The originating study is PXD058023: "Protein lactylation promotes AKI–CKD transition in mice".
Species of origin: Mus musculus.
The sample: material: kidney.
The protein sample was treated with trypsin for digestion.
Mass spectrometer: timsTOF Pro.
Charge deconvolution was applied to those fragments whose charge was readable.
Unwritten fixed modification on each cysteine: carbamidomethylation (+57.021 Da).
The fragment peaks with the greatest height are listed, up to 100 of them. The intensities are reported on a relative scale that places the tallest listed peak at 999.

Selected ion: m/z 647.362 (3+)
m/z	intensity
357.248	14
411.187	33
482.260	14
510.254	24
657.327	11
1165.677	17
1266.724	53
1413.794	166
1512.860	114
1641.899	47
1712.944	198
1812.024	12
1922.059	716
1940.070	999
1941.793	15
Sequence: QVAEVFTGHMGK(+86.04)LVPLK
Certainty: 90%
Monoisotopic mass: 1939.0601 Da; Organism: Mus musculus
Explained peaks: 357.248 = y(3), 411.187 = b(4)-NH3, 510.254 = b(5)-NH3, 657.327 = b(6)-NH3, 1165.677 = y(10), 1266.724 = y(11), 1413.794 = y(12), 1512.860 = y(13), 1641.899 = y(14), 1712.944 = y(15), 1812.024 = y(16), 1940.070 = p